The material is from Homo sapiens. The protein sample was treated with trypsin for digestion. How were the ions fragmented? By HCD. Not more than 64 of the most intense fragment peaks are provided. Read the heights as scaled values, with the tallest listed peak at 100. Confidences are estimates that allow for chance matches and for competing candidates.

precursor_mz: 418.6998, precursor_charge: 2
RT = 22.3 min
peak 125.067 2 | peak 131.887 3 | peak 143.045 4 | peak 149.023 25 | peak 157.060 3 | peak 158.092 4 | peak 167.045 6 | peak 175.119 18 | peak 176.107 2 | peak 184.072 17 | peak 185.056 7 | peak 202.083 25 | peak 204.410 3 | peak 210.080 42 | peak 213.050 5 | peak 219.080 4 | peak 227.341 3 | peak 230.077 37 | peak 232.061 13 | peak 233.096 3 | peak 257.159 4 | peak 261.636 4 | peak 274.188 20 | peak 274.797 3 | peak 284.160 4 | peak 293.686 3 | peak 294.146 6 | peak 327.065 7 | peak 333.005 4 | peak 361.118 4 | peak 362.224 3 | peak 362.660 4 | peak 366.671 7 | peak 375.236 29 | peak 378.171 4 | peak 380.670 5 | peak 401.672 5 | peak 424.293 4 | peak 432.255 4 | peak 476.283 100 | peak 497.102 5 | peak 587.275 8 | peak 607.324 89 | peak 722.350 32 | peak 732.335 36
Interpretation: NDMTTVR (confidence 0.99)
PTMs: none | Formula: C32H57N11O13S | Mass error: -0.9 ppm | Matched intensity: 60% | Cleavages seen: 6 of 6 | Protein: Glucoside xylosyltransferase 1 (GXYLT1, Q4G148) | Protein positions: 289-295 | Taxon: Homo sapiens | Residues the ladder does not order: none
Identified fragments:
y1-NH3 158.092
y1 175.119
a2 202.083
b2-NH3 213.050
b2 230.077
internal MT 233.096
y2-NH3 257.159
y2 274.188
b3 361.118
y3 375.236
y4 476.283
y5 607.324
y6 722.350